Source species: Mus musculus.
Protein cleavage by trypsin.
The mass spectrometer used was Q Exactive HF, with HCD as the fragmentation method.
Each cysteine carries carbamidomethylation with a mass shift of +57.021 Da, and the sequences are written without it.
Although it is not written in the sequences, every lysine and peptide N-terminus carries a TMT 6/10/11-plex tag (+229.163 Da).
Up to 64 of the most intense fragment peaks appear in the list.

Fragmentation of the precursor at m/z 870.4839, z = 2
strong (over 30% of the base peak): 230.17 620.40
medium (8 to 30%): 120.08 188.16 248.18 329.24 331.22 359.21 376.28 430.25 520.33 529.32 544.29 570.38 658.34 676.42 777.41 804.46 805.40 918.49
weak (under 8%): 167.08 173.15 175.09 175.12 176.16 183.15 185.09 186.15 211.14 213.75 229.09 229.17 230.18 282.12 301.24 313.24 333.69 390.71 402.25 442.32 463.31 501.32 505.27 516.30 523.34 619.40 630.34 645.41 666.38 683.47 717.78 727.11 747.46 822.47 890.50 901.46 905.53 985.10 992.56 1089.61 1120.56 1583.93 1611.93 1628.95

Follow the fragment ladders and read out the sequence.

With a charge of 2+, the precursor at m/z 870.4839 amounts to 1738.953 Da as a neutral molecule.

y ladder from the C-terminus, baseline water + proton = 19.018:
y1 376.28: +357.26 = K(+229.16)
y2 523.34: +147.06 = F
y3 620.40: +97.06 = P
y ion 822.47: +202.07 = a gap (could be A + M, or D + S, in either order)
Subtract the last y ion from the whole peptide (MH+): 917.49 = a stretch that the mass alone does not identify

b ions in order from the N-terminus, measured from a proton (1.007):
b1 359.21: +358.20 = E with the terminal +229.16
b2 430.25: +71.04 = A
b3 544.29: +114.04 = N
b4 658.34: +114.05 = N
b5 805.40: +147.06 = F
b6 918.49: +113.09 = L/I
b ion 1120.56: +202.07 = a gap (could be A + M, or D + S, in either order)
Mass difference, last b ion to MH+ minus H2O: 601.39 = a stretch that the mass alone does not identify

Partial sequence: EANNFL(202.07 Da)PFK. Leu and Ile weigh the same, so both are written L.

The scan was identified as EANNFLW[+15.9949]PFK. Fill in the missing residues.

202.07: W[+15.9949], 202.074 by calculation
Whole peptide: calculated 1738.945 Da, measured 1738.953.

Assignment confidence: 90%
Fragment annotation: [(120.08, "imm F"), (230.17, "whole tag"), (331.22, "a1"), (359.21, "b1"), (376.28, "y1"), (402.25, "a2"), (430.25, "b2"), (516.30, "a3"), (523.34, "y2"), (544.29, "b3"), (620.40, "y3"), (630.34, "a4"), (658.34, "b4"), (777.41, "a5"), (804.46, "y4-18"), (805.40, "b5"), (822.47, "y4"), (890.50, "a6"), (901.46, "b6-17"), (918.49, "b6"), (1120.56, "b7")]